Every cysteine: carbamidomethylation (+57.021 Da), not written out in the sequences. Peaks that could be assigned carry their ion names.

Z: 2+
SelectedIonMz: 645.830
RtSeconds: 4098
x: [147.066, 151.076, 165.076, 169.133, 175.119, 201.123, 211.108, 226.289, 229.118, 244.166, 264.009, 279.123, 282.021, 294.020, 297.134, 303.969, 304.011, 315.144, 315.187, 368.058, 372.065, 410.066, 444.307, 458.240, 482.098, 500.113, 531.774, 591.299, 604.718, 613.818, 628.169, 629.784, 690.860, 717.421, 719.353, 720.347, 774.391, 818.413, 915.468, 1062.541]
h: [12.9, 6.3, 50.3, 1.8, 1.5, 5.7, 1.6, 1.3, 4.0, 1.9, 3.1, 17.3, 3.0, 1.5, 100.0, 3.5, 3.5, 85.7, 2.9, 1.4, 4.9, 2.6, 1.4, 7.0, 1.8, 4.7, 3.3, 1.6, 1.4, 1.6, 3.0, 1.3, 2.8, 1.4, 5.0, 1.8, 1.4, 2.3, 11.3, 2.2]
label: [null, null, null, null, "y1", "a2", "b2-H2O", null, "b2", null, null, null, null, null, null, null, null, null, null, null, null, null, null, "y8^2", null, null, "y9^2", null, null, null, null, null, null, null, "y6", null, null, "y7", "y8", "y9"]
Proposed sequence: EVFPVQMEGVR (confidence 0.90)
Mods: none | Formula: C57H91N15O17S | Calculated mass: 1289.6438 Da | Backbone bonds with an ion: 5 of 10

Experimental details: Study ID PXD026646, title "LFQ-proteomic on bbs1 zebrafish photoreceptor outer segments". Sample species: Danio rerio. Experimental condition: material: photoreceptor outer segments (retina); genotype: wild type sibling; time: adult, 5 months; extract: sucrose gradient enriched outer segments. The digest was prepared with trypsin. Acquisition: HCD on Q Exactive HF.